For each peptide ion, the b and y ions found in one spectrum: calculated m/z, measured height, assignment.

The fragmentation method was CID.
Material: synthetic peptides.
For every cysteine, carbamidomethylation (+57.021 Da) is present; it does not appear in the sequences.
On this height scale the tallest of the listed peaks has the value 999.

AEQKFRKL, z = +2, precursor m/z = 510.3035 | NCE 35
201.09 185 b2+
260.20 111 y2+
329.15 259 b3+
380.71 74 b6++
410.26 740 y6++
416.30 259 y3+
444.76 999 b7++
457.24 148 b4+
474.78 148 y7++
563.37 777 y4+
604.31 74 b5+
691.46 444 y5+
760.41 185 b6+
819.52 222 y6+

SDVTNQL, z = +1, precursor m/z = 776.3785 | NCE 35
260.16 40 y2+
302.13 20 b3+
374.20 70 y3+
403.18 50 b4+
475.25 200 y4+
517.23 200 b5+
574.32 120 y5+
645.28 999 b6+

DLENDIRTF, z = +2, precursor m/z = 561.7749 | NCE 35
166.09 97 y1+
229.12 354 b2+
267.13 440 y2+
326.18 11 y5++
358.16 215 b3+
383.20 21 y6++
423.24 999 y3+
428.71 129 b7++
447.72 398 y7++
472.20 118 b4+
479.24 419 b8++
504.26 43 y8++
536.32 365 y4+
587.23 258 b5+
651.35 236 y5+
700.31 419 b6+
765.39 655 y6+
856.42 677 b7+
894.43 537 y7+
957.46 269 b8+

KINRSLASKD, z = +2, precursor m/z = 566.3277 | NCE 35
262.14 30 y2+
349.17 30 y3+
356.23 10 b3+
420.21 40 y4+
435.76 30 b8++
445.74 30 y8++
499.81 999 b9++
502.28 80 y9++
533.29 40 y5+
620.33 30 y6+
712.45 90 b6+
783.48 180 b7+
870.52 100 b8+
890.47 40 y8+
1003.55 40 y9+

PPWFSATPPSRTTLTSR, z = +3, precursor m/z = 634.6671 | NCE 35
289.17 40 y5++
381.19 40 b3+
476.28 10 y4+
509.79 30 y9++
528.26 70 b4+
558.31 380 y10++
577.33 10 y5+
608.84 100 y11++
612.81 50 b11++
615.29 40 b5+
644.35 120 y12++
678.38 60 y6+
686.33 20 b6+
687.87 729 y13++
761.40 999 y14++
770.40 30 b14++
787.38 60 b7+
820.93 20 b15++
854.44 629 y15++
864.44 20 b16++
902.97 519 y16++

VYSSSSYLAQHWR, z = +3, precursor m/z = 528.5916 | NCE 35
263.14 80 b2+
574.29 20 y9++
617.80 60 y10++
661.32 999 y11++
742.85 130 y12++

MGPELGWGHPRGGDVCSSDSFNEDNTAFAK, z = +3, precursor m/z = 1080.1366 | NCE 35
365.22 60 y3+
415.16 40 b4+
436.26 40 y4+
483.22 100 b9++
528.25 60 b5+
537.30 40 y5+
585.27 20 b6+
609.80 40 b11++
622.28 20 y11++
638.31 40 b12++
651.35 270 y6+
666.82 20 b13++
679.80 20 y12++
723.31 20 y13++
724.33 340 b14++
766.37 120 y7+
771.35 120 b7+
773.86 90 b15++
828.37 50 b8+
846.84 60 y15++
853.88 110 b16++
895.42 90 y8+
896.38 130 y16++
897.40 70 b17++
940.91 80 b18++
965.43 589 b9+
982.40 60 y18++
998.43 739 b19++
1009.46 250 y9+
1010.91 150 y19++
1041.94 150 b20++
1062.48 410 b10+
1088.96 30 y20++
1115.48 100 b21++
1137.49 999 y21++
1156.53 80 y10+
1172.50 80 b22++
1206.02 110 y22++
1218.58 50 b11+
1234.53 649 y23++
1237.02 90 b23++
1243.56 400 y11+
1275.61 20 b12+
1294.53 270 b24++
1327.57 360 y24++
1332.63 40 b13+
1351.55 80 b25++
1356.08 999 y25++
1358.59 180 y12+
1402.08 40 b26++
1412.62 330 y26++
1437.60 140 b27++
1445.62 90 y13+
1447.65 60 b14+
1477.14 30 y27++
1511.13 30 b28++
1525.67 40 y28++
1532.65 100 y14+
1546.72 160 b15+
1554.18 20 y29++
1692.68 50 y15+
1791.75 110 y16+
1793.78 80 b17+
1995.84 20 b19+

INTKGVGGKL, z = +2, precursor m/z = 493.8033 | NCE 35
228.13 170 b2+
260.20 30 y2+
317.22 30 y3+
329.18 100 b3+
335.70 20 b7++
364.21 10 b8++
374.24 180 y4+
380.24 110 y8++
428.26 470 b9++
437.26 999 y9++
457.28 30 b4+
473.31 360 y5+
530.33 350 y6+
613.37 190 b6+
658.42 240 y7+
670.39 60 b7+
727.41 80 b8+
759.47 470 y8+
855.50 80 b9+
873.52 110 y9+

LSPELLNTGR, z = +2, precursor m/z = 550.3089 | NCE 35
201.12 10 b2+
447.23 40 y4+
450.25 999 y8++
493.77 20 y9++
540.30 20 b5+
560.32 40 y5+
653.39 30 b6+
673.40 20 y6+
899.49 60 y8+

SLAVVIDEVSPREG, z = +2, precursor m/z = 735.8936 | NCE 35
272.16 30 b3+
361.18 20 y3+
371.23 50 b4+
458.24 999 y4+
470.30 70 b5+
545.27 659 y5+
583.38 50 b6+
600.32 20 y11++
633.86 60 b12++
635.84 20 y12++
644.34 100 y6+
692.38 40 y13++
698.41 80 b7+
773.38 50 y7+
827.45 90 b8+
888.41 150 y8+
926.52 390 b9+
1001.49 170 y9+
1013.55 679 b10+
1100.56 100 y10+
1199.63 20 y11+
1266.71 30 b12+